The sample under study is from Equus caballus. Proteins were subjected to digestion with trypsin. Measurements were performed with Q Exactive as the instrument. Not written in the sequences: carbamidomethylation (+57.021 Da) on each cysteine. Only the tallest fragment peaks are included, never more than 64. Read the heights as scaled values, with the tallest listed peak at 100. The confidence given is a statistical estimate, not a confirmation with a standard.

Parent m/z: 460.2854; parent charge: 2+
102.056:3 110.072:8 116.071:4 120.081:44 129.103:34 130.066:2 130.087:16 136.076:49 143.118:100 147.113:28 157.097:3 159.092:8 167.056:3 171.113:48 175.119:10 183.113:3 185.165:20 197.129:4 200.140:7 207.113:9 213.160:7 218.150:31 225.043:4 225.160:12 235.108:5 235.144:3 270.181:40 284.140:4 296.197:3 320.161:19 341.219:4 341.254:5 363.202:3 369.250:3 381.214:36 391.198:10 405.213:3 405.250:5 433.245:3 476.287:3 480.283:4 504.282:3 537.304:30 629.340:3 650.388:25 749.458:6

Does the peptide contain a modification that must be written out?
No, none to report.

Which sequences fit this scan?
GLVLGVYAK
Certainty: very high, 99%

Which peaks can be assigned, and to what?
129.103: y1-H2O
130.087: y1-NH3
136.076: immonium Y
143.118: a2
147.113: y1
157.097: internal GV
171.113: b2
185.165: internal LV-CO
200.140: y2-H2O
207.113: internal YA-CO
213.160: internal LV
218.150: y2
235.108: internal YA
270.181: b3
320.161: internal GVY
363.202: y3-H2O
369.250: internal VLGV
381.214: y3
391.198: internal GVYA
433.245: internal LGVY
480.283: y4
537.304: y5
650.388: y6
749.458: y7